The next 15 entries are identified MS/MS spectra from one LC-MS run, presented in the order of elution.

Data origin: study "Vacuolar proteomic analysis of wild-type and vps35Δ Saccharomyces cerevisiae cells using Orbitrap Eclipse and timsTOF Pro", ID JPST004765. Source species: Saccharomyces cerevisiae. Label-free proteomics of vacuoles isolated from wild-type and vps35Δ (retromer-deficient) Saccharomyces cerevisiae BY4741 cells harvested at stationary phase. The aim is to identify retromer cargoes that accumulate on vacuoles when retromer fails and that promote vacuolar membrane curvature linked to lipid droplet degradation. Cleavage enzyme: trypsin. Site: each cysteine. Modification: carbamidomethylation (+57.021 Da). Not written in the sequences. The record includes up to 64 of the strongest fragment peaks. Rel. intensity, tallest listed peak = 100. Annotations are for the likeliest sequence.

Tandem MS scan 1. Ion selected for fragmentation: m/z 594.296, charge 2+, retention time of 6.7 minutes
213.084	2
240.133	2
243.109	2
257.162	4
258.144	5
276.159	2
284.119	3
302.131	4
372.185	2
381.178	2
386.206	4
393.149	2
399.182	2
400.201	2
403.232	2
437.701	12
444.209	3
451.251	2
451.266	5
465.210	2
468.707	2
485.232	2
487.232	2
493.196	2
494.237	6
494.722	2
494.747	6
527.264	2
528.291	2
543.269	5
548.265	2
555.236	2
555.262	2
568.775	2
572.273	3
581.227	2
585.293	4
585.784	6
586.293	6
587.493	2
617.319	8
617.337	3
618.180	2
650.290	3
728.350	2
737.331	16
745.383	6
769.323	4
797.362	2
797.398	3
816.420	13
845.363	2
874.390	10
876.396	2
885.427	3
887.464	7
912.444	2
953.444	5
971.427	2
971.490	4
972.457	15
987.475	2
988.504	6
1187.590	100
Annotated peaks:
precursor 1187.59
y7 737.33
y8²⁺ 437.70
y8 874.39
y9²⁺ 494.24
precursor-NH3²⁺ 585.78
b4 451.27
y2-H2O 258.14
precursor-H2O²⁺ 585.29
y6 650.29
y9-H2O²⁺ 485.23
b9 912.44
y9 987.48
y2 276.16
Sequence: TVLHSTGTDEK (confidence 0.98)
Calculated mass: 1186.5830 Da; Source protein: Periplasmic acid trehalase ATH1 (ATH1, P48016); Observed mass: 1186.577 Da; Residues the ladder does not order: T1-V2, T6-D9, E10-K11

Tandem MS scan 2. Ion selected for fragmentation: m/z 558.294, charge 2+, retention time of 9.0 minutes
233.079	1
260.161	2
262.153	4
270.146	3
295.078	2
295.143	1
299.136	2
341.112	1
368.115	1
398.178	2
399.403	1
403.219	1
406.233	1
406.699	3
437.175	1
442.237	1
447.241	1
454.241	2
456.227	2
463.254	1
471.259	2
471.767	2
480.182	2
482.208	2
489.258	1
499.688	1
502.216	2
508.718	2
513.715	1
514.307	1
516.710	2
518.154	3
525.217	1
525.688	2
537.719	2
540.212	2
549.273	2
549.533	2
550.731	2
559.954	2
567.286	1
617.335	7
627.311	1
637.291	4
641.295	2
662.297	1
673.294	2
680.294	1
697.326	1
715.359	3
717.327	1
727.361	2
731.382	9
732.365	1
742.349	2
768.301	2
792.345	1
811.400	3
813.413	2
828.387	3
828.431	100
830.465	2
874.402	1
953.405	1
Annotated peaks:
y7 828.43
y6 731.38
y5 617.34
y2 262.15
b3-H2O 270.15
y7-NH3 811.40
y8²⁺ 471.26
a3 260.16
int(PNQNL) 567.29
b6 627.31
Sequence: SSIPNQNLSR (confidence 0.99)
Calculated mass: 1114.5731 Da; Source protein: Autophagy-related protein 21 (ATG21, Q02887); Observed mass: 1114.573 Da; Residues the ladder does not order: N7-L8, S9-R10

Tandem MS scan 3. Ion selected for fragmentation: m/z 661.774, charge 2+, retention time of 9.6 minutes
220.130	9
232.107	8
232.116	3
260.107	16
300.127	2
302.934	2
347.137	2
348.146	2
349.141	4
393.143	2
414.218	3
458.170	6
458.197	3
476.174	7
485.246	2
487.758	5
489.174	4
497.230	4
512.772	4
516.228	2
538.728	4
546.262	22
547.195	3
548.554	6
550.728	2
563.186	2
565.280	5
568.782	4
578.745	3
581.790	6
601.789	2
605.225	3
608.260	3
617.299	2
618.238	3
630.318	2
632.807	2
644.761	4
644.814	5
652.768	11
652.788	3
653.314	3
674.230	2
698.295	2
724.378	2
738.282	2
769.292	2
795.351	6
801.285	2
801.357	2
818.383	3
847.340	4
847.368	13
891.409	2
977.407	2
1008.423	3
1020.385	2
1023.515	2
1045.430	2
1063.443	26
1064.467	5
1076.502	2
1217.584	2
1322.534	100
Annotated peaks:
precursor 1322.53
y8 1063.44
y4 546.26
b2 260.11
y6 847.37
precursor-H2O²⁺ 652.77
a2 232.11
b4 476.17
b4-H2O 458.17
y3-H2O 414.22
b3 347.14
b8 1020.39
y8-H2O 1045.43
Sequence: CVSEWDNEQR (confidence 0.99)
Calculated mass: 1321.5357 Da; Source protein: E3 ubiquitin-protein ligase RSP5 (RSP5, P39940); Observed mass: 1321.533 Da; Residues the ladder does not order: C1-V2, W5-D6, N7-E8, Q9-R10

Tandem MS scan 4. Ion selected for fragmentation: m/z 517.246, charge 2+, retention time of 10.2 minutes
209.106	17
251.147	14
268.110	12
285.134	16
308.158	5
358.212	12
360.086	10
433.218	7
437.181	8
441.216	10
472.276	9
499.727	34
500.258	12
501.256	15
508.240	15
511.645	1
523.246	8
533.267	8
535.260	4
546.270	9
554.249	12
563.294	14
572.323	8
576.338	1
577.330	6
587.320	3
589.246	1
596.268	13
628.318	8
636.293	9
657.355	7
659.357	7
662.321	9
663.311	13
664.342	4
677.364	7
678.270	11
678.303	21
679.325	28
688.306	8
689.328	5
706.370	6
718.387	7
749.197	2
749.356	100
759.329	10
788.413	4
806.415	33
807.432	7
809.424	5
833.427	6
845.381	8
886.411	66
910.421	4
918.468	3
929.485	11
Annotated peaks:
y6 749.36
y7 886.41
b2 285.13
precursor-H2O²⁺ 508.24
y4 563.29
y4-NH3 546.27
Sequence: FHADTWTR (confidence 0.85)
Calculated mass: 1032.4777 Da; Source protein: Oxygen-dependent coproporphyrinogen-III oxidase (HEM13, P11353); Observed mass: 1032.477 Da; Residues the ladder does not order: A3-D4, T5-R8

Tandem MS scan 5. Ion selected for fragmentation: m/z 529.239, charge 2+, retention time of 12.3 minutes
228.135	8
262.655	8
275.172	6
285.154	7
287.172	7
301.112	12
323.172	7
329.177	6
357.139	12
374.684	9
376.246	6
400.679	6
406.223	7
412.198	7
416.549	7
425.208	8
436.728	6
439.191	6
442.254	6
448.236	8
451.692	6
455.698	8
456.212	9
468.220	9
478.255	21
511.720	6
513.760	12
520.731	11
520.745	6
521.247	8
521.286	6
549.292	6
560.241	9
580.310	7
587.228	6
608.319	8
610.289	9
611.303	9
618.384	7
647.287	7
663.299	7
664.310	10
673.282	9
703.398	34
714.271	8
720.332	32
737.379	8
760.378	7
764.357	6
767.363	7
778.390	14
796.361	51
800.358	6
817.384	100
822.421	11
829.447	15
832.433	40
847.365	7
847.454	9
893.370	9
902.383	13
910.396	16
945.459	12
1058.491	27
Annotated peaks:
y6 796.36
y7 910.40
precursor-NH3²⁺ 520.73
b7-H2O 893.37
y4 610.29
y7²⁺ 455.70
Sequence: FNGEYWNK (confidence 0.90)
Calculated mass: 1056.4665 Da; Source protein: Oxysterol-binding protein homolog 1 (SWH1, P35845); Observed mass: 1056.463 Da; Residues the ladder does not order: G3-E4, Y5-K8

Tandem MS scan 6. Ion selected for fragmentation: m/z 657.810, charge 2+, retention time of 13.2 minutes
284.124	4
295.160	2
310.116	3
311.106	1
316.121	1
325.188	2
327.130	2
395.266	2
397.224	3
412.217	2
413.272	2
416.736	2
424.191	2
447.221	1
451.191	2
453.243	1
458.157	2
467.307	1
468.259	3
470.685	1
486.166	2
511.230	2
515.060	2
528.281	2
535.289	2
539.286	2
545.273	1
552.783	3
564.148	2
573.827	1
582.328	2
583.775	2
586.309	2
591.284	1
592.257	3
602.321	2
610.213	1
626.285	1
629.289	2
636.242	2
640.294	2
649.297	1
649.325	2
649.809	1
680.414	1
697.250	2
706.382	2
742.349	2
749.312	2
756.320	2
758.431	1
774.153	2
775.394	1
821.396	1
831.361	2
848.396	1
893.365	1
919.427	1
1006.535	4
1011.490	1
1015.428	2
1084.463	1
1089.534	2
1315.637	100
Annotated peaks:
b4-H2O 395.27
b4 413.27
y9 1015.43
y10-H2O 1084.46
precursor-NH3²⁺ 649.30
y6 626.29
Sequence: VLSLM(ox)EGGYSDK (confidence 0.90)
Calculated mass: 1313.6173 Da; Source protein: Histone deacetylase HOS3 (HOS3, Q02959); Observed mass: 1313.605 Da; Residues the ladder does not order: V1-S3, M5-E6, G7-K12

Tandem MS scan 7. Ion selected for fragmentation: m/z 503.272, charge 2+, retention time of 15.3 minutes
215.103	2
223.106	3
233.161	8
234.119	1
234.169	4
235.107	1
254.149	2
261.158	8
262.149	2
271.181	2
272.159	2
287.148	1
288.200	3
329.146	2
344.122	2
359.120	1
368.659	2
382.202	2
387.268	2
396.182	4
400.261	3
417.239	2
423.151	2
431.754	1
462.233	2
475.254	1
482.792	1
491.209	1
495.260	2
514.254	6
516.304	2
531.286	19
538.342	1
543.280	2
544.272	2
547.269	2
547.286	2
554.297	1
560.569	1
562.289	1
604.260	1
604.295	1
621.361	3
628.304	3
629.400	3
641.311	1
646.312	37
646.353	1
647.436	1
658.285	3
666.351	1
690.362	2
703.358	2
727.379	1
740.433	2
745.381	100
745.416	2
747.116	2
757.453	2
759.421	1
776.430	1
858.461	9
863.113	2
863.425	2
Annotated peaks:
y6 745.38
y5 646.31
y4 531.29
y7 858.46
a2 233.16
b2 261.16
y4-NH3 514.25
y2 288.20
y5-H2O 628.30
int(VDN) 329.15
int(VD) 215.10
y3 417.24
b4 475.25
int(DNE) 359.12
y6-H2O 727.38
Sequence: FIVDNELR (confidence 0.99)
Calculated mass: 1004.5291 Da; Observed mass: 1004.529 Da; Residues the ladder does not order: L7-R8

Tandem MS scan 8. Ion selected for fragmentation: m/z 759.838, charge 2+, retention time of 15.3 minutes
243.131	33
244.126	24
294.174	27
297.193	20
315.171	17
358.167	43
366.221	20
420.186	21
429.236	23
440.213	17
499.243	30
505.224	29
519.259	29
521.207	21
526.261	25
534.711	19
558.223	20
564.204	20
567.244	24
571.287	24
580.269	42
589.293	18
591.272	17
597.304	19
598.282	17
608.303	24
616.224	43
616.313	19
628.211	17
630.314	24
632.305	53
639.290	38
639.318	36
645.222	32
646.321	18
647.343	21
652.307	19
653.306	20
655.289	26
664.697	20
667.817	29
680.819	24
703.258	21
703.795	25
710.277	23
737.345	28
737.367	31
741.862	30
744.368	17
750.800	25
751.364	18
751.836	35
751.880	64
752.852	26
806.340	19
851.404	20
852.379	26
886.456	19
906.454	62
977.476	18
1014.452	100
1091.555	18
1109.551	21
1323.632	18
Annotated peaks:
y8 1014.45
b3 358.17
b4 505.22
y5 608.30
y7 851.40
y5-NH3 591.27
Sequence: IDEFYDQNEAFK (confidence 0.90)
Calculated mass: 1517.6674 Da; Source protein: Nucleus export protein BRL1 (BRL1, P38770); Observed mass: 1517.661 Da; Residues the ladder does not order: I1-E3, D6-Q7, N8-K12

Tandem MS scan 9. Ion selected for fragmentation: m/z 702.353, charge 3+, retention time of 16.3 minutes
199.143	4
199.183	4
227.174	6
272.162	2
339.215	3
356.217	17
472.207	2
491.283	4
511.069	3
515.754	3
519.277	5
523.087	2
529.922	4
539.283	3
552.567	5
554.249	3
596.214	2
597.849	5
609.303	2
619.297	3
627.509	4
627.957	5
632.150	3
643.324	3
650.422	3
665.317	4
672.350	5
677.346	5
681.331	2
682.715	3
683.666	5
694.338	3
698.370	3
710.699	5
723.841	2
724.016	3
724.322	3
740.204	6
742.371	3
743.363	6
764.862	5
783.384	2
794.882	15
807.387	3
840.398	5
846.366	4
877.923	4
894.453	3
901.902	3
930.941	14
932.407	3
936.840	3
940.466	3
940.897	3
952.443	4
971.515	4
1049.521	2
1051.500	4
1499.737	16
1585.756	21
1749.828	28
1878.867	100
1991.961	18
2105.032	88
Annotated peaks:
y16 1878.87
precursor 2105.03
y15 1749.83
y17 1991.96
b3 356.22
y13 1499.74
y16-H2O²⁺ 930.94
b2 227.17
b4 519.28
y6 677.35
a2 199.18
a4 491.28
y9-H2O²⁺ 515.75
Sequence: LLEYSSQVHEEINEISSK (confidence 0.90)
Calculated mass: 2104.0324 Da; Source protein: Vacuolar protein sorting-associated protein 38 (VPS38, Q05919); Observed mass: 2104.037 Da; Residues the ladder does not order: S6-I12, N13-K18

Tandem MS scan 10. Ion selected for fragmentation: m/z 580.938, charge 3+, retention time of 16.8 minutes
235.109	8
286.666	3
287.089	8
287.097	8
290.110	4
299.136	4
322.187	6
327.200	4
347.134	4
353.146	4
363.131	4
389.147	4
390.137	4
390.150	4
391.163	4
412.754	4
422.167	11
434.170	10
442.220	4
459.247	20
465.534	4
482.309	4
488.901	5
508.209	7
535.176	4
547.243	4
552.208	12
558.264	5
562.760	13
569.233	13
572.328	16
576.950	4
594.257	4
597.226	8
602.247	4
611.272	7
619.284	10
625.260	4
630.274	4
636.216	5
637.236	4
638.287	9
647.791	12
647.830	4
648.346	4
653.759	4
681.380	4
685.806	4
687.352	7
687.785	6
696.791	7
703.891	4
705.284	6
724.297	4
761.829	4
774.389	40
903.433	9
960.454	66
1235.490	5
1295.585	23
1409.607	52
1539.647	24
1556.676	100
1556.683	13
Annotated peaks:
y13 1556.68
y8 960.45
y12 1409.61
y6 774.39
y13-NH3 1539.65
y3 459.25
y4 572.33
y11²⁺ 647.79
y10²⁺ 619.28
int(FDGN) 434.17
y7 903.43
int(DGN) 287.10
y5 687.35
y12-NH3²⁺ 696.79
y2 322.19
y3-NH3 442.22
y4²⁺ 286.67
Sequence: AIFDGNYGESDIHFR (confidence 0.99)
Calculated mass: 1739.7903 Da; Source protein: Nucleoporin POM152 (POM152, P39685); Observed mass: 1739.792 Da; Residues the ladder does not order: A1-I2, N6-Y7, F14-R15

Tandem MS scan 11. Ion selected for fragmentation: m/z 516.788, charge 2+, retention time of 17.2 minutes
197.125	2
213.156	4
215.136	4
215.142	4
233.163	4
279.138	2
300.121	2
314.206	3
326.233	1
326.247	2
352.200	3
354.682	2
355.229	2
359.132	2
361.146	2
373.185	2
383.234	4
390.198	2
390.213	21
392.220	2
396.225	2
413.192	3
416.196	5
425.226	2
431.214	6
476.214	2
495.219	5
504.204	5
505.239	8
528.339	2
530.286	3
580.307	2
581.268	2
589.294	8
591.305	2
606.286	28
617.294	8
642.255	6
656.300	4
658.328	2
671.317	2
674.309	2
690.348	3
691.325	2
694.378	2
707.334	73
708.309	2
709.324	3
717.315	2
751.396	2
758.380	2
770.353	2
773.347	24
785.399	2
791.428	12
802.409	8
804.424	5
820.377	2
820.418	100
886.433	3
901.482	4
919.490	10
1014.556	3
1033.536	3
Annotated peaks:
y7 820.42
y6 707.33
y5 606.29
y3 390.21
y8 919.49
y4 505.24
y7-H2O 802.41
int(LTTD) 431.21
int(TTDW) 504.20
b2 213.16
y8-H2O 901.48
int(VLT) 314.21
y3-NH3 373.19
b3 326.25
int(DWG) 359.13
b5 528.34
Sequence: LVLTTDWGK (confidence 0.99)
Calculated mass: 1031.5651 Da; Source protein: Vacuolar protein sorting/targeting protein VPS10 (PEP1, P32319); Observed mass: 1031.561 Da; Residues the ladder does not order: W7-K9

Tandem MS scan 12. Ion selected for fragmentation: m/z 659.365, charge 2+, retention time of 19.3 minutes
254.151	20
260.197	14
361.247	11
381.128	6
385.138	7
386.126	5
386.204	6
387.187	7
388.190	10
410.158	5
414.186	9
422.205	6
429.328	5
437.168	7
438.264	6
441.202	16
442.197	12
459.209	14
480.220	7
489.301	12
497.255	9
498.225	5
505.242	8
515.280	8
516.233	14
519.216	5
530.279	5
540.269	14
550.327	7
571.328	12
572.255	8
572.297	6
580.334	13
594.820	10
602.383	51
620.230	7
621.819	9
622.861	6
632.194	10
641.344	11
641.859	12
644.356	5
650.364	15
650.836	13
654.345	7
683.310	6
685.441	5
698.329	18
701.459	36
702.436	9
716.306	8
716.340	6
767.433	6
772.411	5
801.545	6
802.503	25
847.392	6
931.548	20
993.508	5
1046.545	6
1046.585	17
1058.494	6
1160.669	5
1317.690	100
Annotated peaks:
y5 602.38
y6 701.46
y7 802.50
y8 931.55
b3-H2O 254.15
b7-H2O 698.33
y9 1046.59
precursor-H2O²⁺ 650.36
y2 260.20
b5 516.23
int(TLDE) 459.21
y10²⁺ 580.33
y10-H2O²⁺ 571.33
y4 489.30
y3 361.25
y9-NH3²⁺ 515.28
b4 387.19
b7 716.34
b5-H2O 498.23
Sequence: GTLDETVLQTLK (confidence 0.99)
Calculated mass: 1316.7187 Da; Source protein: Protein YIP4 (YIP4, P53093); Observed mass: 1316.715 Da; Residues the ladder does not order: G1-T2, L11-K12

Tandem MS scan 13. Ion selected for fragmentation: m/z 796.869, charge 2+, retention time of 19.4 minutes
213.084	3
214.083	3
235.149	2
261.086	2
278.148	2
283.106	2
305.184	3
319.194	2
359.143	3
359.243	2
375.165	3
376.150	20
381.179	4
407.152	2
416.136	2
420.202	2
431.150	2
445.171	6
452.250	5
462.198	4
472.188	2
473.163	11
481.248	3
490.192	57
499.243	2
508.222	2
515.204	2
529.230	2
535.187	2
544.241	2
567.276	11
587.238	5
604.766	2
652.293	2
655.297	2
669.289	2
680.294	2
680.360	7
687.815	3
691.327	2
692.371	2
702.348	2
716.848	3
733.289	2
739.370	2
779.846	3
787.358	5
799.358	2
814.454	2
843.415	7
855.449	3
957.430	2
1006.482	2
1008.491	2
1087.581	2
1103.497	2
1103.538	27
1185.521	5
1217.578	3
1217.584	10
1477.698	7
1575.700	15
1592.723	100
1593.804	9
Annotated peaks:
precursor 1592.72
b4 490.19
y9 1103.54
b3 376.15
y5 567.28
b4-NH3 473.16
y10 1217.58
y6 680.36
y12 1477.70
y7 843.42
b5 587.24
y4 452.25
a4 462.20
int(PYN) 375.17
y3 305.18
b2 213.08
b6-NH3 733.29
int(PYYLD) 652.29
b4-H2O 472.19
y8 1006.48
Sequence: DPYNPYYLDFASK (confidence 0.99)
Calculated mass: 1591.7195 Da; Source protein: Protein ECM21 (ECM21, P38167); Observed mass: 1591.723 Da; Residues the ladder does not order: A11-K13

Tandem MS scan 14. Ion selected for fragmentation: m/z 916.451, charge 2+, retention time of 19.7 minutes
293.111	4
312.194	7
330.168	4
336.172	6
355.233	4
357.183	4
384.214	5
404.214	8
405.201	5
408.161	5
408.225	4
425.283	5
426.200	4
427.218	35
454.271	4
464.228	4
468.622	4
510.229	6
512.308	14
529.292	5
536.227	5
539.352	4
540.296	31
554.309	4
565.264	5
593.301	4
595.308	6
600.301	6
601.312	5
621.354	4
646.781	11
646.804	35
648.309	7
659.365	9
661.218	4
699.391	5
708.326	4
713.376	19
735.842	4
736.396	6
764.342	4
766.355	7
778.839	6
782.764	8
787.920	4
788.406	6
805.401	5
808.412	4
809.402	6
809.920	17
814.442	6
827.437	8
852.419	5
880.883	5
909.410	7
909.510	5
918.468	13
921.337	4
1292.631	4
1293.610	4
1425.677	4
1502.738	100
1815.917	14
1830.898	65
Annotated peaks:
y13 1502.74
y11²⁺ 646.80
b4 427.22
b5 540.30
a5 512.31
y6 659.37
int(PIPEY) 600.30
y7 788.41
y14²⁺ 808.41
b3 330.17
Sequence: TDIPIPEYDEDGNLLK (confidence 0.90)
Calculated mass: 1830.8887 Da; Source protein: Protein ECM19 (ECM19, Q06011); Observed mass: 1830.887 Da; Residues the ladder does not order: T1-D2, P6-D9, D11-K16

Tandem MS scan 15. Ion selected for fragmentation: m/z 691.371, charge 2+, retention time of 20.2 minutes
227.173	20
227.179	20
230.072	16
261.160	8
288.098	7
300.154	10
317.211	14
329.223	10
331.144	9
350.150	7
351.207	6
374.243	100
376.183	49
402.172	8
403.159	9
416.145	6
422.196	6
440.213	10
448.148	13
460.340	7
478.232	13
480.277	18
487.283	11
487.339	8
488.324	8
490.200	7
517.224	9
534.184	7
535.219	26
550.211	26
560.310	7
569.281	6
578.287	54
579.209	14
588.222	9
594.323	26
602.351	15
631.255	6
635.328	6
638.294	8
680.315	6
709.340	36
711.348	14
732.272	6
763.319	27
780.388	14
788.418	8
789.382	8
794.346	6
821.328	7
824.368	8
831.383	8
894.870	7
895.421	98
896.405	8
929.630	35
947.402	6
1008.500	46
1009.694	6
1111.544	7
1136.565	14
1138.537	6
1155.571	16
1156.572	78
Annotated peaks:
b3 374.24
y8 895.42
y10²⁺ 578.29
int(FLD) 376.18
y9 1008.50
y6 709.34
y5 594.32
b2 227.17
y4 480.28
y10 1155.57
b5 602.35
b10 1136.57
y7 780.39
int(LDA) 300.15
int(IF) 261.16
b7 788.42
y10-H2O²⁺ 569.28
y10-NH3 1138.54
Sequence: IIFLDADNYAVK (confidence 0.99)
Calculated mass: 1380.7289 Da; Source protein: Alpha-1,2-mannosyltransferase MNN5 (MNN5, P46982); Observed mass: 1380.727 Da; Residues the ladder does not order: Y9-A10, V11-K12